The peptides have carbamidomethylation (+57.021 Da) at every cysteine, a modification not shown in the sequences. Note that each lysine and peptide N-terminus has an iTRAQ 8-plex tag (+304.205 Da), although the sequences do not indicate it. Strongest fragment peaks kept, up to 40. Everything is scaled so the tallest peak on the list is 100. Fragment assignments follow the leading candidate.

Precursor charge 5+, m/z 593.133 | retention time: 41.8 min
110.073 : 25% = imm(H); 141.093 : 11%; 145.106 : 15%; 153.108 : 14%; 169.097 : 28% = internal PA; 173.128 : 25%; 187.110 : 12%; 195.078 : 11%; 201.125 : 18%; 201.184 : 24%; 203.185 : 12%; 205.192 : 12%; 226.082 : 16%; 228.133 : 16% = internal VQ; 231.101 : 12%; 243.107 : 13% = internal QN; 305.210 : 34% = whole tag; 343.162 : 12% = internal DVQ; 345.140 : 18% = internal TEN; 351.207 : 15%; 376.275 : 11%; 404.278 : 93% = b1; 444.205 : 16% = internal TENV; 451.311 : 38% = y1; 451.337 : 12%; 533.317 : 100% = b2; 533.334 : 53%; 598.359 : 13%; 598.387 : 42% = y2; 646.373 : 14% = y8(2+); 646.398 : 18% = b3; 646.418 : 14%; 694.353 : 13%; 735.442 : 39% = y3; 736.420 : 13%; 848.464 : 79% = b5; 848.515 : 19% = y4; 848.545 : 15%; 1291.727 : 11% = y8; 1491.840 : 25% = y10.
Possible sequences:
1) VELSDVQNPAISITENVLHFK	very strong, 99%
Mods: only the fixed ones
Molecular formula: C119[13C]14H217N33[15N]2O40
Cleavages seen: 10 of 20
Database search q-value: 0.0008
From protein: Very-long-chain (3R)-3-hydroxyacyl-CoA dehydratase (HACD3, A0ABI7Y8X5)
Protein's organism: Felis catus
Order taken from the database: S4-D5, V6-I11, S12-I13, T14-V17

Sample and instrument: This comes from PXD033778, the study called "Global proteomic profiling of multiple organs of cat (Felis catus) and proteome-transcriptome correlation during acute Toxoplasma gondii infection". The sample originates from Felis catus. Conditions of this sample: time: 7 days post-infection. Peptides were produced with trypsin as the protease. The experiment used TripleTOF 5600 as its mass spectrometer.